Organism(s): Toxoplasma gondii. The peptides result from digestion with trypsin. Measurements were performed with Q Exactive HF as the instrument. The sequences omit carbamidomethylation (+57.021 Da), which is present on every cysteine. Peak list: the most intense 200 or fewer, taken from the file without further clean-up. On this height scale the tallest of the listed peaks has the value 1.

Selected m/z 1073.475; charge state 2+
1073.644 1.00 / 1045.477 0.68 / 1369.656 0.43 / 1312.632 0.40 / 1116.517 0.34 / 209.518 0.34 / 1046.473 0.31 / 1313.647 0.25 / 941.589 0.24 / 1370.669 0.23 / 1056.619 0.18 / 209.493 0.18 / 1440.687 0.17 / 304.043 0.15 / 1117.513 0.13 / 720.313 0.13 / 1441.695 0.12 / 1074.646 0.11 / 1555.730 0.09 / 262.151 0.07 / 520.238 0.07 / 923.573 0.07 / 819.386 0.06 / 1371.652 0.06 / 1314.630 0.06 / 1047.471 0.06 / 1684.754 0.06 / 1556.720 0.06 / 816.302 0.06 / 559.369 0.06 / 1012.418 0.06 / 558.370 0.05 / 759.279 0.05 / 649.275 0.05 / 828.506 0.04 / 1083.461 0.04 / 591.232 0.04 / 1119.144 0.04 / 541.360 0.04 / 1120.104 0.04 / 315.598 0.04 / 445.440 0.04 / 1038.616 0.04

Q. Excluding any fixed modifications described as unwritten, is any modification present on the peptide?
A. Nope.

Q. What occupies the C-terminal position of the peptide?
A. Arginine, written R.

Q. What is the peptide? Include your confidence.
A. GTSSEEDAGPVAPEVAEEESR
Confidence: secure, 99%

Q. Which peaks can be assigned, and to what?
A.
y9 1045.477
y13 1369.656
y12 1312.632
y10 1116.517
y9 M+1 1046.473
y13 M+1 1370.669
y14 1440.687
y10 M+1 1117.513
y6 720.313
y14 M+1 1441.695
y15 1555.730
y2 262.151
y4 520.238
y7 819.386
y9 M+2 1047.471
y16 1684.754
y15 M+1 1556.720
b9-18 816.302
b11-18 1012.418
b8-18 759.279
y5 649.275
b12-18 1083.461
b6 591.232

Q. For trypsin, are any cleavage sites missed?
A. Missed sites: 0.

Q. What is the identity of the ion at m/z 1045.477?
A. m/z 1045.477 is labelled y9, which refers to the last 9 residues (PEVAEEESR), charge 1+.

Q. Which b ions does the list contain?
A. b6.